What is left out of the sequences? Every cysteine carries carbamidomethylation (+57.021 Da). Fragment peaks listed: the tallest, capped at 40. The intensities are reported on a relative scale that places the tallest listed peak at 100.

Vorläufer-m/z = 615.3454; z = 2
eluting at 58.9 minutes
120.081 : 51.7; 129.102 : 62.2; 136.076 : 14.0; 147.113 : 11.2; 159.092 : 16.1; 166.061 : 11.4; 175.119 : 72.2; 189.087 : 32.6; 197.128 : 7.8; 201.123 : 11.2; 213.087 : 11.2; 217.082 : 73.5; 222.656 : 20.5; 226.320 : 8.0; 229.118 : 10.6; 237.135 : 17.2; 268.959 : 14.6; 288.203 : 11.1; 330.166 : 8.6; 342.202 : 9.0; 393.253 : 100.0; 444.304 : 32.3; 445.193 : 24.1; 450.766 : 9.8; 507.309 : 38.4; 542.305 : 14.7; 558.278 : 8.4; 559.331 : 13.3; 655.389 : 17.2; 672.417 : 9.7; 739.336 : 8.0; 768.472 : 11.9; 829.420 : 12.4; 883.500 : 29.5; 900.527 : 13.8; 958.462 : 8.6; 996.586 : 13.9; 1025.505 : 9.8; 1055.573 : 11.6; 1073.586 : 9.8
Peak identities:
175.119  y1 +R
444.304  y3 +IR
559.331  y4 +D
672.417  y5 +L
393.253  y6^2 +L
900.527  y7 +D
450.766  y7^2
507.309  y8^2 +I
217.082  b2 +SE
330.166  b3 +I
445.193  b4 +D
558.278  b5 +L
1055.573  b9
542.305  y4-NH3
655.389  y5-NH3
768.472  y6-NH3
883.500  y7-NH3
996.586  y8-NH3
189.087  a2
201.123  int ID-CO
229.118  int ID
342.202  int IDL
Interpretation: SEIDLLDIRR
Est. probability: 98%
Modified residues: none; Error: -1.1 ppm; Cleavages seen: 7 of 9; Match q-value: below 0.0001; Protein: Annexin A3 (Anxa3, P14669); Organism: Rattus norvegicus

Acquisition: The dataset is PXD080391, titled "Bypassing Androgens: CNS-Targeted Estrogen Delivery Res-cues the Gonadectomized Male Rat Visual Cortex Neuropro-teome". The sample comes from Rattus norvegicus. Recorded for this sample: strain: Brown Norway; material: visual cortex; treatment: orchiectomy. Digestion of the proteins employed trypsin. The instrument was Orbitrap Exploris 480.